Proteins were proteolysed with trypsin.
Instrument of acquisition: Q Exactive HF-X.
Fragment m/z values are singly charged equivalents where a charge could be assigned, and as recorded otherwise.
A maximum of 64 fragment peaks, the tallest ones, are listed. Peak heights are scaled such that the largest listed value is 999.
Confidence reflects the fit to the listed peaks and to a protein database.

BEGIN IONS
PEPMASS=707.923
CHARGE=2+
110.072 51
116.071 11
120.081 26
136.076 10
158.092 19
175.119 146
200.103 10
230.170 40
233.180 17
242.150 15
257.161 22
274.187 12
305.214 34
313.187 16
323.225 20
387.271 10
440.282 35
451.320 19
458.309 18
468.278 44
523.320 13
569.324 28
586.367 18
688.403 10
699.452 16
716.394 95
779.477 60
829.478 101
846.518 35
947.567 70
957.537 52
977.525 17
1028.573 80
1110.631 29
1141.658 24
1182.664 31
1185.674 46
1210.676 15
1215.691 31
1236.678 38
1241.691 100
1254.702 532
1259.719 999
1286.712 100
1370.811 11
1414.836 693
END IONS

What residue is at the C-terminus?
R = arginine.

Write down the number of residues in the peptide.
9 amino acid residues.

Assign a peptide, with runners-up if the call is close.
- (+304.21)-YTFIQALVR (confidence 99%)

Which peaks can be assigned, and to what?
120.081 is Imm-F; 136.076 is Imm-Y; 158.092 is y1-NH3; 175.119 is y1; 257.161 is y2-NH3; 274.187 is y2; 305.214 is intact tag; 313.187 is internal IQA; 387.271 is y3; 440.282 is a1; 458.309 is y4; 468.278 is b1; 569.324 is b2; 586.367 is y5; 688.403 is a3; 699.452 is y6; 716.394 is b3; 829.478 is b4; 846.518 is y7; 947.567 is y8; 957.537 is b5; 1028.573 is b6; 1141.658 is b7; 1414.836 is parent

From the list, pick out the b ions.
b1, b2, b3, b4, b5, b6 and b7.

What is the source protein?
Nuclear pore complex protein Nup205 (NUP205, A0A9F2R7A7), residues 1696 to 1704.

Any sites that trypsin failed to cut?
Missed sites: 0.

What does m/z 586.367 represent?
The m/z 586.367 peak is y5, meaning the last 5 residues (QALVR), charge 1+.